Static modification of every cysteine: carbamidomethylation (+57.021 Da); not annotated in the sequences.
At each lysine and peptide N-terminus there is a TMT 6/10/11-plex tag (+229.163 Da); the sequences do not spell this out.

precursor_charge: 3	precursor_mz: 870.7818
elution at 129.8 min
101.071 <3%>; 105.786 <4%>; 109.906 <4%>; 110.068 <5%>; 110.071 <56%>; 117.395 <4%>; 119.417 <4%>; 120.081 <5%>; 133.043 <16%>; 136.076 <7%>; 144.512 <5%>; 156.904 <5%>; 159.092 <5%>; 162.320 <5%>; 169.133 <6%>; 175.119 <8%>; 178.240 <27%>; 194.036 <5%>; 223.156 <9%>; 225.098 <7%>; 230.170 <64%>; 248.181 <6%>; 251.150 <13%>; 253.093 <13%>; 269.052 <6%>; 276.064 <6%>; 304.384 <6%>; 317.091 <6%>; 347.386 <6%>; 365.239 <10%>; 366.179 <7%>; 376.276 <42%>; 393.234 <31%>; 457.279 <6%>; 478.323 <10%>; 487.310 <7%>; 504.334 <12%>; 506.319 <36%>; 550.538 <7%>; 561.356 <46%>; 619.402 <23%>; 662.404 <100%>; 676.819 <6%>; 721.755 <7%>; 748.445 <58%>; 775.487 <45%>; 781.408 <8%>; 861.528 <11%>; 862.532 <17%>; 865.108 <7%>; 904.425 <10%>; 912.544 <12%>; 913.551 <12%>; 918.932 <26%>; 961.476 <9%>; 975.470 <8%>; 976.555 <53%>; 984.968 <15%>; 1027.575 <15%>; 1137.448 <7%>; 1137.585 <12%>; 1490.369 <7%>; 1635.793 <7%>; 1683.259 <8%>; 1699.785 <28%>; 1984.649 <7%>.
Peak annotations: y1+ +K at 376.276; y2+ +Q at 504.334; y3+ +G at 561.356; y4+ +T at 662.404; y5+ +L at 775.487; y6+ +H at 912.544; y7+ +D at 1027.575; b1+ +Y at 393.234; b2+ +I at 506.319; b3+ +L at 619.402; b4+ +E at 748.445; b5+ +L at 861.528; b6+ +D at 976.555; y2-NH3+ at 487.310; a1+ at 365.239; a2+ at 478.323; precursor-NH3+++ at 865.108; HL-CO internal at 223.156; DH-CO internal at 225.098; HL internal at 251.150; DH internal at 253.093; DC internal at 276.064; LDH internal at 366.179; Imm-Q at 101.071; Imm-H at 110.071; Imm-C(cam) at 133.043; Imm-Y at 136.076; intact tag at 230.170; y6+ isotope at 913.551
Candidate: YILELDCCSSLDHLTGQK - 99%
PTMs: only the fixed ones
Precursor error: +0.0 ppm
Share of listed intensity explained: 70%
Cleavages seen: 13 of 17
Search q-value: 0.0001
Organism: Felis catus
Residues the ladder does not order: C7-L11

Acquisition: The specimen is from Felis catus. Conditions of this sample: material: kidney medulla. The protease used was trypsin. Acquisition was done on Orbitrap Fusion Lumos.